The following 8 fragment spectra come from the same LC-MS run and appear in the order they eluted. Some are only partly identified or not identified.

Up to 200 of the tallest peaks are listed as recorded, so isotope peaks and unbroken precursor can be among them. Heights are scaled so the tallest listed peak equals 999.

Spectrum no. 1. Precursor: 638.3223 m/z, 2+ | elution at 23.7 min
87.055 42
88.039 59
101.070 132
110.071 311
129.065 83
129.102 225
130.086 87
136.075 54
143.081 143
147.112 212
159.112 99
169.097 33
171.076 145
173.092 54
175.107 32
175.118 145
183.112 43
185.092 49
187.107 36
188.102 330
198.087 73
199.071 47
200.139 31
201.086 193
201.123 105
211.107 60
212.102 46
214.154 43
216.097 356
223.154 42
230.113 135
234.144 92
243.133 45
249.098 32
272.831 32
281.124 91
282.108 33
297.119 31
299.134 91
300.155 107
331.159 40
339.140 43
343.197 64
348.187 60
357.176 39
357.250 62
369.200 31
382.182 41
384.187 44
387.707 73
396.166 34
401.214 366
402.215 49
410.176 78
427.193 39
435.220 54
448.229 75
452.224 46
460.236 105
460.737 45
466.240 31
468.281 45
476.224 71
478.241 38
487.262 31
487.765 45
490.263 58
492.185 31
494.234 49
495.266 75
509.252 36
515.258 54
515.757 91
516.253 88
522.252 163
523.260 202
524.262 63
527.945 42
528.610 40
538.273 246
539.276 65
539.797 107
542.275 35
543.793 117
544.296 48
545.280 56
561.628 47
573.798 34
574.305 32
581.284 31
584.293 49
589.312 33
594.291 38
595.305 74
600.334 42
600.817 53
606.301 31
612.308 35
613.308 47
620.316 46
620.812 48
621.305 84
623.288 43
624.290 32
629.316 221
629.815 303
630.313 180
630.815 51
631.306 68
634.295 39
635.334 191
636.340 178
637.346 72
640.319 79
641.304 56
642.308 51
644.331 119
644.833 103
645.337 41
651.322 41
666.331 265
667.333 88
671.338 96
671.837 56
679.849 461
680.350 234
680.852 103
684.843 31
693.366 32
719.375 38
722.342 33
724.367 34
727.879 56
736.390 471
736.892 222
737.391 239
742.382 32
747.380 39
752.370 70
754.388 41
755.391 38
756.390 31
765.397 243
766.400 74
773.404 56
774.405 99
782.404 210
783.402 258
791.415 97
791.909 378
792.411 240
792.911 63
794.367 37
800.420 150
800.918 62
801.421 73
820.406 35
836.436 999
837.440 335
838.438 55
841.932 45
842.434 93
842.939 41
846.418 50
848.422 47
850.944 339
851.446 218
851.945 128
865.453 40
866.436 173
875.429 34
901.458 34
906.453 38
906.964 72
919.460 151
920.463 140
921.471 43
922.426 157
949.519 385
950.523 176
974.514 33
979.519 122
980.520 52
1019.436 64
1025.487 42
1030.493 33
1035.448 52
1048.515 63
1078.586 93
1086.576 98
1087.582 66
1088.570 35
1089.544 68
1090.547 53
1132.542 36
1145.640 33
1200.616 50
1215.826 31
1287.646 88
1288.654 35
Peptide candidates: {"QVQ(deam)HFLSSNSK": 0.70, "Q(deam)VQHFLSSNSK": 0.30}
Measured neutral mass: 1274.630 Da
Fragment matches under the best match: y1 (147.112), y2 (234.144), y3 (348.187), y4 (435.220), y5 (522.252), y6 (635.334), y7 (782.404), y8 (919.460), y8²⁺ (460.236), y9 (1048.515), b3 (357.176), b4 (494.234), b5 (641.304), b6 (754.388), y1-H2O (129.102), y1-NH3 (130.086), y3-NH3 (331.159), y8-H2O (901.458), y9-H2O (1030.493), y9-H2O²⁺ (515.757), b2-NH3 (211.107), b4-H2O (476.224), b5-H2O (623.288), a1 (101.070), a2 (200.139), a4 (466.240), a5 (613.308), precursor-H2O²⁺ (629.316), Imm-N (87.055), Imm-H (110.071), y8²⁺ iso1 (460.737), b5-H2O iso1 (624.290), precursor-H2O²⁺ iso1 (629.815), precursor-H2O²⁺ iso2 (630.313), precursor-H2O²⁺ iso3 (630.815), b6 iso1 (755.391), b6 iso2 (756.390), y8 iso1 (920.463), y8 iso2 (921.471)

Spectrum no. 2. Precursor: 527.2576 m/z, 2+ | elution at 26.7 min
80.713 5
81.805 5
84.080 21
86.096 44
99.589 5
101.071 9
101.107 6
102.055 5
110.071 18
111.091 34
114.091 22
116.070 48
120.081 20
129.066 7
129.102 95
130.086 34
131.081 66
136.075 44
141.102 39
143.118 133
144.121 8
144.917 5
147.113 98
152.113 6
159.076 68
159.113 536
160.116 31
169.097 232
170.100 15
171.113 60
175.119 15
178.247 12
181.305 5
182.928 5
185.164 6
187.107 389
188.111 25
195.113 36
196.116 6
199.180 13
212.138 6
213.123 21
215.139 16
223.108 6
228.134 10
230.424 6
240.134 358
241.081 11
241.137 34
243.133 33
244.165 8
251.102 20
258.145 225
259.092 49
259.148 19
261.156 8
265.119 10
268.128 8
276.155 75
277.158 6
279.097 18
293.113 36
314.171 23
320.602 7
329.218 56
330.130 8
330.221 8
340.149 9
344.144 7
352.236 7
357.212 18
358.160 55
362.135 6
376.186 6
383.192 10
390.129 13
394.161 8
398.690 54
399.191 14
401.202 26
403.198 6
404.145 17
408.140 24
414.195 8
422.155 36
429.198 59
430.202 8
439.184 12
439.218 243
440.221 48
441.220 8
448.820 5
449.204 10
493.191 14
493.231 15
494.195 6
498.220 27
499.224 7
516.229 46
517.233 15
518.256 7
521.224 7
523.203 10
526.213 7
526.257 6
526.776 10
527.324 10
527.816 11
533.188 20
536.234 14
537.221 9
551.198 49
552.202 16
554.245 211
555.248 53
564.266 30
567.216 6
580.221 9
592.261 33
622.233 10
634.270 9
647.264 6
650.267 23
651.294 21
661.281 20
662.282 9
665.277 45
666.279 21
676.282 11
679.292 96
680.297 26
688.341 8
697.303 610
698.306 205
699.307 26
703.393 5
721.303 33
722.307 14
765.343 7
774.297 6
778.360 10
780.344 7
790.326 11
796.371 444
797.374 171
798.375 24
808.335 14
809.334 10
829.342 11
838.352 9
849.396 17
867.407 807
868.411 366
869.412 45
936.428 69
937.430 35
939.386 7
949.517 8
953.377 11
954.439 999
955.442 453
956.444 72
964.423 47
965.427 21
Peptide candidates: {"VSAVE(me)DYEK": 0.90}
Explained intensity: 87% | Measured neutral mass: 1052.501 Da
Fragment matches: y1 (147.113), y2 (276.155), y3 (439.218), y4 (554.245), y5 (697.303), y6 (796.371), y6²⁺ (398.690), y7 (867.407), y8 (954.439), b2 (187.107), b3 (258.145), b4 (357.212), b7 (778.360), y1-H2O (129.102), y1-NH3 (130.086), y4-H2O (536.234), y4-NH3 (537.221), y5-H2O (679.292), y5-H2O²⁺ (340.149), y7-H2O (849.396), y8-H2O (936.428), b2-H2O (169.097), b3-H2O (240.134), a2 (159.113), a4 (329.218), precursor-H2O²⁺ (518.256), int SA-CO (131.081), int AV-CO (143.118), int SA (159.076), int AV (171.113), int VE(me)-CO (215.139), int E(me)D-H2O (241.081), int VE(me) (243.133), int DY-CO (251.102), int E(me)D (259.092), int YE-CO (265.119), int DY (279.097), int YE (293.113), int AVE(me) (314.171), int VE(me)D (358.160), int DYE-H2O (390.129), int SAVE(me) (401.202), int E(me)DY-H2O (404.145), int DYE (408.140), int E(me)DY (422.155), int AVE(me)D (429.198), int VE(me)DY (521.224), int E(me)DYE (551.198), Imm-K-NH3 (84.080), Imm-K (101.107), Imm-E (102.055), Imm-Y (136.075), int AV-CO iso1 (144.121), a2 iso1 (160.116), b2-H2O iso1 (170.100), b2 iso1 (188.111), b3-H2O iso1 (241.137), b3 iso1 (259.148), y2 iso1 (277.158), a4 iso1 (330.221), y6²⁺ iso1 (399.191), int AVE(me)D iso1 (430.202), y3 iso1 (440.221), int E(me)DYE iso1 (552.202), y4 iso1 (555.248), y5-H2O iso1 (680.297), y5 iso1 (698.306), y5 iso2 (699.307), y6 iso1 (797.374), y6 iso2 (798.375), y7 iso1 (868.411), y7 iso2 (869.412), y8-H2O iso1 (937.430), y8 iso1 (955.442), y8 iso2 (956.444)

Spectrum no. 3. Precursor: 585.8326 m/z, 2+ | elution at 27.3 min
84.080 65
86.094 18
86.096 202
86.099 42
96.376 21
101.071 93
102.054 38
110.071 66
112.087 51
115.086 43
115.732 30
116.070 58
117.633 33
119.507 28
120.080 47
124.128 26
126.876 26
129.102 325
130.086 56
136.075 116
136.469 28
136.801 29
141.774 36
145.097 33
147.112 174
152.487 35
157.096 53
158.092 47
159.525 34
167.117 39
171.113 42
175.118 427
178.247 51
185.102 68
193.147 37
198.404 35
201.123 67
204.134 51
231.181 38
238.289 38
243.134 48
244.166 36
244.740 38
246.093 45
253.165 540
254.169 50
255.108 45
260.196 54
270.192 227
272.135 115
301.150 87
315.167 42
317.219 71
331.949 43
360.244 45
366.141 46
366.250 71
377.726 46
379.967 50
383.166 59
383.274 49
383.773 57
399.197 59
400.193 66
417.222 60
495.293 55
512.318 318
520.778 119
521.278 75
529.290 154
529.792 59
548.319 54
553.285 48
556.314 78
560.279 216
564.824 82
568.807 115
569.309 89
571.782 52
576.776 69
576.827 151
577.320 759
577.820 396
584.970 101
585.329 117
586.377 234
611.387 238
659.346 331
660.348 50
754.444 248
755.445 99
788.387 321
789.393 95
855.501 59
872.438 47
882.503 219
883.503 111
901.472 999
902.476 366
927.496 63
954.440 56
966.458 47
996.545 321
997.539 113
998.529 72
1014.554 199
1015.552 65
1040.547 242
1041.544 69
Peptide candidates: {"IRLEVE(me)QNR": 0.90}
Explained intensity: 65% | Measured neutral mass: 1169.651 Da
Fragment matches: y1 (175.118), y3 (417.222), y4 (560.279), y5 (659.346), y6 (788.387), y7 (901.472), y8²⁺ (529.290), b2 (270.192), b3 (383.274), b4 (512.318), b5 (611.387), b6 (754.444), b6²⁺ (377.726), b7 (882.503), b8 (996.545), y1-NH3 (158.092), y2-NH3 (272.135), y3-NH3 (400.193), y8-NH3 (1040.547), y8-NH3²⁺ (520.778), b2-NH3 (253.165), b3-NH3 (366.250), b4-NH3 (495.293), precursor-H2O²⁺ (576.827), precursor-NH3²⁺ (577.320), int LE (243.134), Imm-L/I (86.096), Imm-Q (101.071), Imm-E (102.054), Imm-R-NH3 (112.087), b2-NH3 iso1 (254.169), y8-NH3²⁺ iso1 (521.278), y8²⁺ iso1 (529.792), precursor-NH3²⁺ iso1 (577.820), y5 iso1 (660.348), b6 iso1 (755.445), y6 iso1 (789.393), b7 iso1 (883.503), y7 iso1 (902.476), y8-NH3 iso1 (1041.544)

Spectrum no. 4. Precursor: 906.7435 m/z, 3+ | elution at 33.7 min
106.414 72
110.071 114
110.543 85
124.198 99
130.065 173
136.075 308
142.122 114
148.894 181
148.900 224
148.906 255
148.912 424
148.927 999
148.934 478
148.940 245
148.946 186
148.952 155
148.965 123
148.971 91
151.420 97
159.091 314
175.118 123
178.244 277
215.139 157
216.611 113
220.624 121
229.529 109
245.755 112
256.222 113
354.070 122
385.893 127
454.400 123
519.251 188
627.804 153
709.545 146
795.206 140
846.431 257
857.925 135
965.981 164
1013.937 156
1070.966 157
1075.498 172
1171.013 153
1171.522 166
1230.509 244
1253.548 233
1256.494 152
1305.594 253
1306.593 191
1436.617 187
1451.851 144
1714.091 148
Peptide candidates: {"LTYSINAMHNHMETNDAE(me)ITNER": 0.35}
Measured neutral mass: 2717.209 Da
Fragment matches: y1 (175.118), y4 (519.251), y7 (846.431), y9 (1075.498), y11 (1305.594), y12 (1436.617), y17²⁺ (1013.937), y18²⁺ (1070.966), y20²⁺ (1171.013), b2 (215.139), Imm-H (110.071), Imm-Y (136.075), y20²⁺ iso1 (1171.522), y11 iso1 (1306.593)

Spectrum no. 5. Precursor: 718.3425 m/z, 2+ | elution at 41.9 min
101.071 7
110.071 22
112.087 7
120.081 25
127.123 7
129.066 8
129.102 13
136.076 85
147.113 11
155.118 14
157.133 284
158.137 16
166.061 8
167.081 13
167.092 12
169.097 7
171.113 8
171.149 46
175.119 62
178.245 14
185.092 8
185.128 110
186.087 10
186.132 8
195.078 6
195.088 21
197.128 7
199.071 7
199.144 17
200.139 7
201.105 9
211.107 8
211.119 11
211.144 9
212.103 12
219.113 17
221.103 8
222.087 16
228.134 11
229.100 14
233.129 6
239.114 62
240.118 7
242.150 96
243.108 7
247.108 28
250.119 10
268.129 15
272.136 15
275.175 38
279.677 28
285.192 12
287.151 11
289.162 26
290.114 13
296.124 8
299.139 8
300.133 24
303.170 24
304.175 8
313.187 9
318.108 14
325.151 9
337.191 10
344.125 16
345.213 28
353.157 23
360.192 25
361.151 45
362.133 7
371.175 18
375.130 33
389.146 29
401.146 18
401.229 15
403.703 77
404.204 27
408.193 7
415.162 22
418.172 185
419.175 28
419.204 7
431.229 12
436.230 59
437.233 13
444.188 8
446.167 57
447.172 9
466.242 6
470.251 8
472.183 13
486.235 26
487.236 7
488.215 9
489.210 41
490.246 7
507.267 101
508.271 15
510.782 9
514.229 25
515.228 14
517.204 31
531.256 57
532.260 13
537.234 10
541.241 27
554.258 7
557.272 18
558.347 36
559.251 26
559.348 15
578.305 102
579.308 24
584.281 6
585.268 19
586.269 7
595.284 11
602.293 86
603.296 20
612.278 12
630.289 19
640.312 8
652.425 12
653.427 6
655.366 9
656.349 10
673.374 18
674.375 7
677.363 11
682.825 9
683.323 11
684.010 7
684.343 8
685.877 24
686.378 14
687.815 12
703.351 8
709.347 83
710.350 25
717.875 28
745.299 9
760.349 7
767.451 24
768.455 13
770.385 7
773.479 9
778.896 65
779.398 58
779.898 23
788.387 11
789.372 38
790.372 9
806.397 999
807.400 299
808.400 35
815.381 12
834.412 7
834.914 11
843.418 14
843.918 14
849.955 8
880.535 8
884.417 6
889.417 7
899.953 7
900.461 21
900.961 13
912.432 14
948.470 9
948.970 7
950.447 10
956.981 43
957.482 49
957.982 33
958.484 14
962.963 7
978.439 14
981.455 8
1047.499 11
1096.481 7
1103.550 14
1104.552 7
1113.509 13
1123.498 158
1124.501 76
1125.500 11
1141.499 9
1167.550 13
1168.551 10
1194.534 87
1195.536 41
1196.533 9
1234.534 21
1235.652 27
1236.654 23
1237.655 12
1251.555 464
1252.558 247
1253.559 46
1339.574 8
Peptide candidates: {"ALGAN(-nh3)GYPMAAFNR": 0.70}
Measured neutral mass: 1434.670 Da
Fragment matches: y1 (175.119), y2 (289.162), y3 (436.230), y4 (507.267), y5 (578.305), y6 (709.347), y7 (806.397), y7²⁺ (403.703), y10 (1123.498), y11 (1194.534), y12 (1251.555), y13²⁺ (682.825), b2 (185.128), b3 (242.150), b4 (313.187), b7 (630.289), y2-NH3 (272.136), y3-NH3 (419.204), y7-NH3 (789.372), y12-NH3 (1234.534), b7-H2O (612.278), a2 (157.133), a4 (285.192), a7 (602.293), int GA-CO (101.071), int GA (129.066), int LG (171.113), int PM-CO (201.105), int AF (219.113), int PM (229.100), int N(-nh3)GY (318.108), int PMAA (371.175), int AN(-nh3)GY (389.146), int N(-nh3)GYP (415.162), Imm-R-NH3 (112.087), Imm-F (120.081), Imm-Y (136.076), a2 iso1 (158.137), b2 iso1 (186.132), y7²⁺ iso1 (404.204), y3 iso1 (437.233), y4 iso1 (508.271), y5 iso1 (579.308), a7 iso1 (603.296), y13²⁺ iso1 (683.323), y6 iso1 (710.350), y7-NH3 iso1 (790.372), y7 iso1 (807.400), y7 iso2 (808.400), y10 iso1 (1124.501), y10 iso2 (1125.500), y11 iso1 (1195.536), y11 iso2 (1196.533), y12 iso1 (1252.558), y12 iso2 (1253.559)

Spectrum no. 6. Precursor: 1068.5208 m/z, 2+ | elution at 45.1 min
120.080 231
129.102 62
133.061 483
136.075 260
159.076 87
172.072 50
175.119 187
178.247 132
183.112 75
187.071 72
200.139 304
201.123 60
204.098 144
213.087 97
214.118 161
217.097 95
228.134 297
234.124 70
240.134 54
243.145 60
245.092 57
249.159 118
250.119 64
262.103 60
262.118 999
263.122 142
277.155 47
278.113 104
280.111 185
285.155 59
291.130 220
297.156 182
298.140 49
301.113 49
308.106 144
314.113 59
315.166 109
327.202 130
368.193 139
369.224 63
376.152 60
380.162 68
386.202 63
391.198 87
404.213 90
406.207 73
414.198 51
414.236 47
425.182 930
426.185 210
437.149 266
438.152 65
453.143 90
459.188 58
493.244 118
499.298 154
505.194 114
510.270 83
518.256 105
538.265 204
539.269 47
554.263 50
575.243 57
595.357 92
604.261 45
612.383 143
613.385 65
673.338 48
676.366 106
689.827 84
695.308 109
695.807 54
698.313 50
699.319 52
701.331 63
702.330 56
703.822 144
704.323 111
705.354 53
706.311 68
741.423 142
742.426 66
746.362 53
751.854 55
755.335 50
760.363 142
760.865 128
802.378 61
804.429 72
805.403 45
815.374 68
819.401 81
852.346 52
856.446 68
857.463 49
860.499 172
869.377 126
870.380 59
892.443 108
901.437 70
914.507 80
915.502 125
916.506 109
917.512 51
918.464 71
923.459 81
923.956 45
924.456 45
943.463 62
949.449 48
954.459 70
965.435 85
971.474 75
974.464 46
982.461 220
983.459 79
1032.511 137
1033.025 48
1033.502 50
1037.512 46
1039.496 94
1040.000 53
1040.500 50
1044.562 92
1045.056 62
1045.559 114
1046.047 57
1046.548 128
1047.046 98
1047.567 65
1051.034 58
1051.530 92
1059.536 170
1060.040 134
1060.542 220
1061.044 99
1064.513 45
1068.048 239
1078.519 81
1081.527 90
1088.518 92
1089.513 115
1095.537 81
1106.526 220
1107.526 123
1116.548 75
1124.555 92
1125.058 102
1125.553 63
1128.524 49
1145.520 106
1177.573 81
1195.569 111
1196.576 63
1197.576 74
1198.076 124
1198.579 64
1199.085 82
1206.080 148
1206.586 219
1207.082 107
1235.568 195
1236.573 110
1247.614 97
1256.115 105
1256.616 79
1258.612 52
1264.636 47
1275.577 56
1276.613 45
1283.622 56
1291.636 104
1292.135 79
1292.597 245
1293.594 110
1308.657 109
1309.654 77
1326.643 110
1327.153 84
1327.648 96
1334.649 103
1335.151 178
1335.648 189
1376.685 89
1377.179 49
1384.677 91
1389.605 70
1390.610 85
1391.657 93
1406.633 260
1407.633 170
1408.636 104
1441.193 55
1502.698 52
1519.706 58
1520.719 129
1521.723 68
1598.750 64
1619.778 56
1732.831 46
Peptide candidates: {"FNYIYNKYEGNIVNISAN": 0.99}
Explained intensity: 46% | Measured neutral mass: 2135.027 Da | Cleavage: one end was not made by the enzyme
Fragment matches: y1 (133.061), y2 (204.098), y3 (291.130), y4 (404.213), y5 (518.256), b2 (262.118), b3 (425.182), b4 (538.265), b5 (701.331), b6 (815.374), b7 (943.463), b8 (1106.526), b9 (1235.568), b10 (1292.597), b11 (1406.633), b11²⁺ (703.822), b12²⁺ (760.363), b14 (1732.831), b15²⁺ (923.459), y2-NH3 (187.071), y4-H2O (386.202), b2-NH3 (245.092), b8-H2O (1088.518), b8-NH3 (1089.513), b10-NH3 (1275.577), b11-NH3 (1389.605), b11-NH3²⁺ (695.308), b12-NH3 (1502.698), b12-NH3²⁺ (751.854), a2 (234.124), a4 (510.270), a5 (673.338), int SA (159.076), int GN (172.072), int IS-H2O (183.112), int NI-CO (200.139), int IS (201.123), int VN (214.118), int NI (228.134), int NK (243.145), int YI-CO (249.159), int NY-CO (250.119), int YI (277.155), int NY (278.113), int GNI (285.155), int NIS-H2O (297.156), int EGN (301.113), int NIS (315.166), int NIV (327.202), int NYI (391.198), int YNK (406.207), int EGNI (414.198), int VNIS (414.236), int NYIY (554.263), Imm-F (120.080), Imm-Y (136.075), b2 iso1 (263.122), b3 iso1 (426.185), b4 iso1 (539.269), b11-NH3²⁺ iso1 (695.807), b5 iso1 (702.330), b11²⁺ iso1 (704.323), b12²⁺ iso1 (760.865), b15²⁺ iso1 (923.956), b15²⁺ iso2 (924.456), b8 iso1 (1107.526), b9 iso1 (1236.573), b10 iso1 (1293.594), b11-NH3 iso1 (1390.610), b11 iso1 (1407.633), b11 iso2 (1408.636)

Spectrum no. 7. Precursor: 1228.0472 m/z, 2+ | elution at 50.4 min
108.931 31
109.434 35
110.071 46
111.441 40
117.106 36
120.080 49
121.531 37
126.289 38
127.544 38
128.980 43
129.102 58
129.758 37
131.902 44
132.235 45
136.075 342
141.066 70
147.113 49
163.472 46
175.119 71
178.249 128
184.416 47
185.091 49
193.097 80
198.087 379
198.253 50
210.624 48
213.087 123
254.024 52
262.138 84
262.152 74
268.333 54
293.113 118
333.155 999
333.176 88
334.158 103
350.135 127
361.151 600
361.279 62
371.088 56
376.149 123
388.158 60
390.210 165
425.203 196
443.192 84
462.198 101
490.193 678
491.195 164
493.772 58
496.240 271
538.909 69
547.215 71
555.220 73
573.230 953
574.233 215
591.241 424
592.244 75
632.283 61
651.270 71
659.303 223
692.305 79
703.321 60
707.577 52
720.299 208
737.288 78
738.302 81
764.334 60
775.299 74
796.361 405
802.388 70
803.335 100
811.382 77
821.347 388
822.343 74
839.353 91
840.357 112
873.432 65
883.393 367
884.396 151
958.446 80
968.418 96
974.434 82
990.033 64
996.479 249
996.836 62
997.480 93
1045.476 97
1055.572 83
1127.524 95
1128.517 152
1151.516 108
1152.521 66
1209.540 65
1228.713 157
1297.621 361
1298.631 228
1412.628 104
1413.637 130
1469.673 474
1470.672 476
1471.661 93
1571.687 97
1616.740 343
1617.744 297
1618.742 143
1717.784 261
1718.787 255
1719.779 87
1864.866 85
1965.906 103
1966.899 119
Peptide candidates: {"(+26)-GGGYETFTFGDGLMLSHYAYDK": 0.90}
Explained intensity: 72% | Measured neutral mass: 2454.080 Da
Fragment matches: y1 (147.113), y2 (262.138), y3 (425.203), y4 (496.240), y5 (659.303), y6 (796.361), y7 (883.393), y8 (996.479), y9 (1127.524), y11 (1297.621), y13 (1469.673), y14 (1616.740), y15 (1717.784), y16 (1864.866), y17 (1965.906), b2 (141.066), b3 (198.087), b4 (361.151), b5 (490.193), b6 (591.241), b7 (738.302), b8 (839.353), y1-H2O (129.102), b6-H2O (573.230), b7-H2O (720.299), b8-H2O (821.347), b9-H2O (968.418), a4 (333.155), a5 (462.198), int YE (293.113), int GYE (350.135), Imm-H (110.071), Imm-F (120.080), Imm-Y (136.075), a4 iso1 (334.158), b5 iso1 (491.195), b6-H2O iso1 (574.233), b6 iso1 (592.244), b8-H2O iso1 (822.343), y7 iso1 (884.396), y8 iso1 (997.480), y11 iso1 (1298.631), y13 iso1 (1470.672), y14 iso1 (1617.744), y14 iso2 (1618.742), y15 iso1 (1718.787), y15 iso2 (1719.779), y17 iso1 (1966.899)

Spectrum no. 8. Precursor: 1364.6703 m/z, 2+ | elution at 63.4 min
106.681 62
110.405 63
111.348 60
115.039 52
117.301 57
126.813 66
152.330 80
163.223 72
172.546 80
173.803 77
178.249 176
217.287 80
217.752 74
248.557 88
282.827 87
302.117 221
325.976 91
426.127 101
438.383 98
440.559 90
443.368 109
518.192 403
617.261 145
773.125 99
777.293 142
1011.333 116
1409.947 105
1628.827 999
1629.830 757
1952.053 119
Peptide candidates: {"(+26)-M(ox)GATDVC(cam)PLIPVAGITLEEC(cam)AELAR": 0.40}
Measured neutral mass: 2727.326 Da
Fragment matches: y15 (1628.827), y18 (1952.053), b3 (302.117), b5 (518.192), b6 (617.261), b7 (777.293), y15 iso1 (1629.830)

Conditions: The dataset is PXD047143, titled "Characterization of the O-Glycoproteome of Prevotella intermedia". Species: Prevotella intermedia ATCC 25611 = DSM 20706. The sample: strain: ATCC 25611. Proteins were subjected to digestion with trypsin. Spectra were acquired on Orbitrap Fusion Lumos.